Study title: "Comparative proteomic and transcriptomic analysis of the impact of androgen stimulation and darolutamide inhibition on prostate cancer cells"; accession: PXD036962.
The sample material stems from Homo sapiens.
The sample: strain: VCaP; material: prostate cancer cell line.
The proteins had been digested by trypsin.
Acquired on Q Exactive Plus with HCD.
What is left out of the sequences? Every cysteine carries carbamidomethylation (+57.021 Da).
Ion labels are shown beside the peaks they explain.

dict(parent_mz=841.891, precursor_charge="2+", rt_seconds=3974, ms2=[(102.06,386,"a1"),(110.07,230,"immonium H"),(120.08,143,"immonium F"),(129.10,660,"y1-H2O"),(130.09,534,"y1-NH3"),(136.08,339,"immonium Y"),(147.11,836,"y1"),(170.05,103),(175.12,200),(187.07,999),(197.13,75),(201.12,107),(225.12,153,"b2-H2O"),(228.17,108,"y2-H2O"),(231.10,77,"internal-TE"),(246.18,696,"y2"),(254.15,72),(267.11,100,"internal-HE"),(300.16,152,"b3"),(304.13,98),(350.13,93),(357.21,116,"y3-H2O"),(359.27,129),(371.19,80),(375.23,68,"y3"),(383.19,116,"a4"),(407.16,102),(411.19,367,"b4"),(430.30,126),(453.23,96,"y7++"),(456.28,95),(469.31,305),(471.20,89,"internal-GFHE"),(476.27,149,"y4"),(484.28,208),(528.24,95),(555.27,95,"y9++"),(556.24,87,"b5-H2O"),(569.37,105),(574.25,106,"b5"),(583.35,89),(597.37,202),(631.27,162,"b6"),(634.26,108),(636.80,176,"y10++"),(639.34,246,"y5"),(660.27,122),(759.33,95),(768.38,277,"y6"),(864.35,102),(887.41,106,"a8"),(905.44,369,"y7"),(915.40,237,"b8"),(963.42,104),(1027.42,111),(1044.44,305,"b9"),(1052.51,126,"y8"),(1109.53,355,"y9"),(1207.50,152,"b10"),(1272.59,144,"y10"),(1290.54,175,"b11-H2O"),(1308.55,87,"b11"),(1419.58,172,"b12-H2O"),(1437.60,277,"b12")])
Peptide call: ELGE[Dehydrated]YGFHEYTEVK, 85% / E[Dehydrated]LGEYGFHEYTEVK, 5%
The site of the modification is ambiguous.
Elemental formula: C78H107N17O25; Calculated monoisotopic mass: 1681.7624 Da; Matched intensity: 70%; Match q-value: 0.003; Protein's organism: Homo sapiens; Neutral mass: 1681.767 Da